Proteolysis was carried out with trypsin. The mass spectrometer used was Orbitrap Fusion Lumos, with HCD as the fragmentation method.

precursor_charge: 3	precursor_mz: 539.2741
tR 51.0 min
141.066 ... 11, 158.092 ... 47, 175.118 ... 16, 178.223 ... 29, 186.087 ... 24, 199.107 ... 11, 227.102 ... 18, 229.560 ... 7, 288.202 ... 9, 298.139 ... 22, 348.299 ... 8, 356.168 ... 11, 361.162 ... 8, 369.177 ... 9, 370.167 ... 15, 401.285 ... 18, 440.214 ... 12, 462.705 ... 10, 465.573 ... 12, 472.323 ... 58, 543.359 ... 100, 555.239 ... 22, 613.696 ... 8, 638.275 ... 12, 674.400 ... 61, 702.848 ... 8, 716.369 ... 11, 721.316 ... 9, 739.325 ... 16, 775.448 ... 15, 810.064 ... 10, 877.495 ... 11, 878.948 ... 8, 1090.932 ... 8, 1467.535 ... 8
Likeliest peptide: NAPEAAADTTMAALLR
Probability: 99%
Alternatives: none found
Modified residues: none
Calculated mass: 1614.8036 Da
Error: -1.9 ppm
Bonds covered: 8 of 15
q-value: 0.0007
Precursor neutral mass: 1614.800 Da
Residues whose order the peaks leave open: N1-A2, P3-T9
What each peak is: 158.092: a2; 175.118: y1; 186.087: b2; 199.107: internal PE-CO; 227.102: internal PE; 288.202: y2; 298.139: internal APE; 369.177: internal APEA; 401.285: y3; 440.214: internal PEAAA; 472.323: y4; 543.359: y5; 555.239: internal PEAAAD; 674.400: y6; 775.448: y7